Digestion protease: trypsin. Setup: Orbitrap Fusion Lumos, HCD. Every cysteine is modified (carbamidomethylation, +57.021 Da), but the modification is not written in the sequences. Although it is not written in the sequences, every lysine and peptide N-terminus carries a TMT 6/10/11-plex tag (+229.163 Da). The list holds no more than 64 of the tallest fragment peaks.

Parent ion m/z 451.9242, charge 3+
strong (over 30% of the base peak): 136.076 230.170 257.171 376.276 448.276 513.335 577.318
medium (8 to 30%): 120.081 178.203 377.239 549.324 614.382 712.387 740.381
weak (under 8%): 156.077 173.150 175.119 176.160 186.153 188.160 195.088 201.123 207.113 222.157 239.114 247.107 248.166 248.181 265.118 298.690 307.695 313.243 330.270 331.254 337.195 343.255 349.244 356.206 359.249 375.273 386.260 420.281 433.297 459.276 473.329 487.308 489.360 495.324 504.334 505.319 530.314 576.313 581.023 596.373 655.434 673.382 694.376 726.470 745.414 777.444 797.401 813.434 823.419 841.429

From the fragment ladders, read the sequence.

The uncharged mass of the precursor at m/z 451.9242 (3+) is 1352.751 Da.

Reading from the C-terminal end, the y series starts at water plus a proton (19.018):
y1 376.276: +357.258 = K(+229.16)
y2 513.335: +137.059 = H
y3 614.382: +101.047 = T
y4 777.444: +163.062 = Y
Subtract the last y ion from the whole peptide (MH+): 576.31 = a stretch that the mass alone does not identify

Start at 1.007 (a proton) and follow the b series from the N-terminus:
b1 377.239: +376.232 = F with the terminal +229.16
b2 448.276: +71.037 = A
b3 577.318: +129.042 = E
b4 740.381: +163.063 = Y
b5 841.429: +101.048 = T
How far from the last b ion to MH+ minus water? 494.32 = possibly H + K(+229.16)

Match: FAEYTHK, calculated mass 1352.749 Da.

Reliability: high, 99%
Interpreted peaks: 376.28 y1, 513.34 y2, 257.17 y2^2+, 614.38 y3, 307.70 y3^2+, 777.44 y4, 377.24 b1, 448.28 b2, 577.32 b3, 740.38 b4, 841.43 b5, 359.25 y1-NH3, 495.32 y2-H2O, 596.37 y3-H2O, 298.69 y3-H2O^2+, 823.42 b5-H2O, 349.24 a1, 420.28 a2, 549.32 a3, 712.39 a4, 813.43 a5, 239.11 int(TH), 247.11 int(YT-H2O), 265.12 int(YT), 120.08 F immonium, 136.08 Y immonium, 230.17 tag ion